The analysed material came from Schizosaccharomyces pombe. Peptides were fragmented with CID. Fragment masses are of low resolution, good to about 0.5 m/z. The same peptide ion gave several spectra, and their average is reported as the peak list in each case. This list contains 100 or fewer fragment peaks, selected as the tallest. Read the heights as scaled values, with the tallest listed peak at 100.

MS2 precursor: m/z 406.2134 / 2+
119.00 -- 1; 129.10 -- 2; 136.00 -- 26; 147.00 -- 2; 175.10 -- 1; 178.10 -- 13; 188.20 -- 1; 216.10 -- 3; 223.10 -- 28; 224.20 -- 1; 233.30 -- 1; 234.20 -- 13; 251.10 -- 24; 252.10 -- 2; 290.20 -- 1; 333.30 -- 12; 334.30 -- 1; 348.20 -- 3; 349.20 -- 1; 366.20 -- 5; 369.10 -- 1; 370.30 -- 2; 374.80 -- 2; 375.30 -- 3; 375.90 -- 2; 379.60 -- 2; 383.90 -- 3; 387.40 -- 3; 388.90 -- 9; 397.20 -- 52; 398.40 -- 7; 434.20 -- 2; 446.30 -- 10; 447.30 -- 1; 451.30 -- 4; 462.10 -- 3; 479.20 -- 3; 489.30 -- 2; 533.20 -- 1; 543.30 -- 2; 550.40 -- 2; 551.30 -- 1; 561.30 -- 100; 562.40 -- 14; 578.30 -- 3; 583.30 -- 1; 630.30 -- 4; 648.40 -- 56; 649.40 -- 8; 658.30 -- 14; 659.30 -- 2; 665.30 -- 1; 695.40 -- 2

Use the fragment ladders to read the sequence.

Neutral precursor mass: 810.412 Da, from m/z 406.2134 at charge 2+.

y ions in order from the C-terminus, measured from water plus a proton (19.018):
y1 147.00: +127.98 = K/Q
y2 234.20: +87.20 = S
y3 333.30: +99.10 = V
y4 446.30: +113.00 = L/I
y5 561.30: +115.00 = D
y6 648.40: +87.10 = S
Remainder from the last y ion to MH+: 163.02 = Y

b-ion series, N-terminus onward, starting at 1.007 (a proton):
b2 251.10: +250.09 = possibly C + F, or C + M(+15.99), or H + L/I, or S + Y (order not shown)
b3 366.20: +115.10 = D
b4 479.20: +113.00 = L/I
b5 578.30: +99.10 = V
Last b -> MH+ - H2O (whole peptide): 215.11 = possibly K/Q + S, or N + T (order not shown)

It matches YSDIVSK, which is 810.412 Da by calculation. The masses do not tell L from I or K from Q, so that choice is not read from the ladders.

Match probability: 99%
Marked peaks: 147.00 (y(1)), 234.20 (y(2)), 333.30 (y(3)), 446.30 (y(4)), 561.30 (y(5)), 648.40 (y(6)), 251.10 (b(2)), 366.20 (b(3)), 479.20 (b(4)), 578.30 (b(5)), 216.10 (y(2)-H2O), 630.30 (y(6)-H2O), 348.20 (b(3)-H2O), 223.10 (a(2)), 451.30 (a(4)), 550.40 (a(5)), 397.20 (parent-H2O 2+), 447.30 (y(4) isotope), 562.40 (y(5) isotope), 649.40 (y(6) isotope)